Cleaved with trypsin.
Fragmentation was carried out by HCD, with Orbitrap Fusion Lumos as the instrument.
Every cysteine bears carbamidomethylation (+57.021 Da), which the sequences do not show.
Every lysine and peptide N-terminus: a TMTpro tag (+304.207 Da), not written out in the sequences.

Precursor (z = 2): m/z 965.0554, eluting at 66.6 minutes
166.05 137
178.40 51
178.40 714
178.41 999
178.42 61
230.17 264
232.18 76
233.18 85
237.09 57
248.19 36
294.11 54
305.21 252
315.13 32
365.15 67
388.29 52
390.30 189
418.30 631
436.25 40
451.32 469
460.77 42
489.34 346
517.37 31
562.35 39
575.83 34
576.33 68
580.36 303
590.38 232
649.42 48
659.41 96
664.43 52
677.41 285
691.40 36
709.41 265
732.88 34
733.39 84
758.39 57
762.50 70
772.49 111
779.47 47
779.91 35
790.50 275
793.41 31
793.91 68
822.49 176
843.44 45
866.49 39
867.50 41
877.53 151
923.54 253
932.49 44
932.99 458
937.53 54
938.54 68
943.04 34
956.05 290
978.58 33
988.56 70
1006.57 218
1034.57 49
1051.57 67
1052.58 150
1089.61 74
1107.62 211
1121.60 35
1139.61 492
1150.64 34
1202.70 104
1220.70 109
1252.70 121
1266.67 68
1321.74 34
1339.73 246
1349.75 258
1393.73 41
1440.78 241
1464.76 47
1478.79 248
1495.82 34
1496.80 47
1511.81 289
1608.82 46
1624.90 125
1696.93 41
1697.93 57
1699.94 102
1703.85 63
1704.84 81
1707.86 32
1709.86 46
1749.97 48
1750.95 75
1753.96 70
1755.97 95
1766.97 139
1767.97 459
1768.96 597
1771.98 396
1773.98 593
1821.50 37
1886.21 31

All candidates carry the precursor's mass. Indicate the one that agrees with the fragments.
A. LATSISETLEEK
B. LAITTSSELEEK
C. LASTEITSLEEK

A fits best. Matched fragment ions of the b and y series: 22 for A, 13 for B and 14 for C.

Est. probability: 99%
Ion assignments: 418.30 b(1)+ | 1139.61 y(7)+ | 451.32 y(1)+ | 489.34 b(2)+ | 580.36 y(2)+ | 956.05 prec-H2O++ | 1511.81 y(11)+ | 677.41 b(4)+ | 790.50 b(5)+ | 709.41 y(3)+ | 1349.75 b(10)+ | 923.54 y(5)+ | 305.21 tag ion | 1478.79 b(11)+ | 1339.73 y(9)+ | 1440.78 y(10)+ | 590.38 b(3)+ | 1006.57 b(7)+ | 1107.62 b(8)+ | 390.30 a(1)+ | 822.49 y(4)+ | 877.53 b(6)+ | 1052.58 y(6)+ | 1252.70 y(8)+ | 772.49 b(5)-H2O+ | 1220.70 b(9)+ | 1202.70 b(9)-H2O+ | 659.41 b(4)-H2O+ | 1089.61 b(8)-H2O+ | 762.50 a(5)+ | 988.56 b(7)-H2O+ | 1034.57 y(6)-H2O+ | 649.42 a(4)+ | 562.35 y(2)-H2O+ | 691.40 y(3)-H2O+ | 1121.60 y(7)-H2O+ | 978.58 a(7)+